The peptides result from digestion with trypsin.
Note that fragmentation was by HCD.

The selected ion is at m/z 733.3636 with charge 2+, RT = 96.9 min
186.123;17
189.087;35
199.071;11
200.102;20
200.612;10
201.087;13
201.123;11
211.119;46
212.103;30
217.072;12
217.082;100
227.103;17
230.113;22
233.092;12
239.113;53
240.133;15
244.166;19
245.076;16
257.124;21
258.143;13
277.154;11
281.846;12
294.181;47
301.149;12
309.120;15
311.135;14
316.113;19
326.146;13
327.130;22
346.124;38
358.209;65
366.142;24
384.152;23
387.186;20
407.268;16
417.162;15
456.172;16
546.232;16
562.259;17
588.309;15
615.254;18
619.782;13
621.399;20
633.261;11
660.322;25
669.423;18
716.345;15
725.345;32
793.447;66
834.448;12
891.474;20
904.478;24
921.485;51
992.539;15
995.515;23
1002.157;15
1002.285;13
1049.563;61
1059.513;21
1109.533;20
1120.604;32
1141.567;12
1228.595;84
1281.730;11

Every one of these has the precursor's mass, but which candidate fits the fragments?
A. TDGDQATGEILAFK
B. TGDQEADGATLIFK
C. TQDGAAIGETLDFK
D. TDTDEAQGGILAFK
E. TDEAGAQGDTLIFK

Option: E; peptide: TDEAGAQGDTLIFK.

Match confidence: 99%
Identified fragments: 189.09 is a2+, 199.07 is b2-H2O+, 200.10 is int(AGA), 217.08 is b2+, 257.12 is int(GAQ), 277.15 is y2-NH3+, 294.18 is y2+, 316.11 is int(DEA), 346.12 is b3+, 387.19 is int(GDTL), 407.27 is y3+, 417.16 is b4+, 456.17 is b5-H2O+, 621.40 is y5+, 793.45 is y7+, 904.48 is y8-NH3+, 992.54 is y9+, 1049.56 is y10+, 1120.60 is y11+